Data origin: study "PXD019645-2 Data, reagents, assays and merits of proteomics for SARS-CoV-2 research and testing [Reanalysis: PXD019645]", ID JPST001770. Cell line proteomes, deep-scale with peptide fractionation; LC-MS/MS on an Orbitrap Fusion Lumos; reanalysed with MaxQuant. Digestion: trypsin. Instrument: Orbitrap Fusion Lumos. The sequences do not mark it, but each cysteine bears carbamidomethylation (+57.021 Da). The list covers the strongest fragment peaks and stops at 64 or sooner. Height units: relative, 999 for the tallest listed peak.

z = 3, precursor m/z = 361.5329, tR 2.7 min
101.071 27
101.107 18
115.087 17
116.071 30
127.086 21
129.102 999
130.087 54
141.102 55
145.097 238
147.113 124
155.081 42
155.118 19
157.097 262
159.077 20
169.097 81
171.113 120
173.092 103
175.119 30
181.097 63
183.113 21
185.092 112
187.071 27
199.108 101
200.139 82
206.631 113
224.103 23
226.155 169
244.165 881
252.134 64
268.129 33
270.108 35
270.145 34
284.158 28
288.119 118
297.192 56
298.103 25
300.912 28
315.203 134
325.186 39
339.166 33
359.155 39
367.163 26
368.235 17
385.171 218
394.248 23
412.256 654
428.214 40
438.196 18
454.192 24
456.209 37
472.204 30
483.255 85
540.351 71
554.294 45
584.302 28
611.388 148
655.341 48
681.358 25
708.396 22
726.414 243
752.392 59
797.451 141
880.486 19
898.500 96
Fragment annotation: 101.107 -> immonium K, 129.102 -> y1-H2O, 130.087 -> y1-NH3, 141.102 -> internal PA-CO, 145.097 -> internal TA-CO, 147.113 -> y1, 155.081 -> internal TA-H2O, 157.097 -> a2, 159.077 -> internal AD-CO, 169.097 -> internal PA, 171.113 -> internal PT-CO, 173.092 -> internal TA, 181.097 -> internal PT-H2O, 185.092 -> b2, 187.071 -> internal AD, 199.108 -> internal PT, 200.139 -> internal AK, 206.631 -> y4^2, 226.155 -> y2-H2O, 244.165 -> y2, 252.134 -> internal PTA-H2O, 268.129 -> b3-H2O, 270.108 -> internal TAD-H2O, 270.145 -> internal PTA, 288.119 -> internal TAD, 297.192 -> y3-H2O, 315.203 -> y3, 339.166 -> b4-H2O, 359.155 -> internal TADA, 385.171 -> internal PTAD, 394.248 -> y4-H2O, 412.256 -> y4, 454.192 -> b5-H2O, 456.209 -> internal PTADA, 472.204 -> b5, 540.351 -> y5, 584.302 -> internal PTADAK, 611.388 -> y6, 726.414 -> y7, 797.451 -> y8, 880.486 -> y9-H2O, 898.500 -> y9
Proposed sequence: SPTADAKPAPK, almost certain, 99%
PTMs: none
Molecular formula: C47H79N13O16
Calculated mass: 1081.5768 Da
Precursor mass error: +0.1 ppm
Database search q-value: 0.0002
Observed mass: 1081.577 Da
Residues whose order the peaks leave open: S1-P2